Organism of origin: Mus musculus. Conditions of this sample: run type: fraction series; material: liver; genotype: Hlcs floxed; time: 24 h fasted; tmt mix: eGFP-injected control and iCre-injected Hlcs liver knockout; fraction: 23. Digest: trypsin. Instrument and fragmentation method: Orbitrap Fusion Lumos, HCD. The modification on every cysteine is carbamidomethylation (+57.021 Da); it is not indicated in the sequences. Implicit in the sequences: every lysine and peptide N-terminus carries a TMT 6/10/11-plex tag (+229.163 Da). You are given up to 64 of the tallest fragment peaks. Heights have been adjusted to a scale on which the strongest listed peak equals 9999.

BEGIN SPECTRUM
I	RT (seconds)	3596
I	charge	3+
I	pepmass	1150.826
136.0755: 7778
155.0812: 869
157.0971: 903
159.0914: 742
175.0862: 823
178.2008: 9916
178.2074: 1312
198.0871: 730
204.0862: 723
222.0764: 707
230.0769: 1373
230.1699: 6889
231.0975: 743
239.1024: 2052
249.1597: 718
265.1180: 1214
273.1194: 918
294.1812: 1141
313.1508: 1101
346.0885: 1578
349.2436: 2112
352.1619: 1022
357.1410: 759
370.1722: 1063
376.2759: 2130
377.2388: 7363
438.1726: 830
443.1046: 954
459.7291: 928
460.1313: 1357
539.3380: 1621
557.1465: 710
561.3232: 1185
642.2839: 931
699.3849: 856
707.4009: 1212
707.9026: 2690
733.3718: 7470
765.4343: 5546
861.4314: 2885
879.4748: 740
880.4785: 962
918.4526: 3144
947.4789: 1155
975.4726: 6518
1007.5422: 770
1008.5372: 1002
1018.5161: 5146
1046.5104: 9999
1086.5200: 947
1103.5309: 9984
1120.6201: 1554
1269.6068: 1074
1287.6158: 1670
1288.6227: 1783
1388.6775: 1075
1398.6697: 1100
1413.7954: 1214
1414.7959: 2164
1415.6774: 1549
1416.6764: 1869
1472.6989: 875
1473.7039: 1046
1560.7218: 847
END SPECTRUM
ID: FPSGN(+0.98)QGGAGPSQGSGGGTGGSVYTEDNDDDLYG (90%)
Modifications: deamidation on N5; Chemical formula: C140[13C]4H209N38[15N]O60; Bonds covered: 12 of 33; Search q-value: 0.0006; Source protein: Transitional endoplasmic reticulum ATPase (Vcp, Q01853); Location: 773-806; Residues whose order the peaks leave open: P2-S3, G4-N5, P11-S12, S15-L32, Y33-G34
Marked peaks:
136.08 imm. Y
155.08 internal GP
230.08 internal DN
230.17 tag ion
231.10 internal TE
239.10 y2+
265.12 internal YT
273.12 internal SQG
313.15 internal PSQ
346.09 internal DDD
349.24 a1+
357.14 internal PSGN(+0.98)
370.17 internal GPSQ
377.24 b1+
460.13 internal DNDD
561.32 b3+
733.37 b5+
861.43 b6+
918.45 b7+
947.48 a8+
975.47 b8+
1018.52 a9+
1046.51 b9+
1103.53 b10+
1269.61 b12-H2O+
1287.62 b12+
1288.62 b12+ 13C
1415.68 b13+
1416.68 b13+ 13C
1472.70 b14+
1473.70 b14+ 13C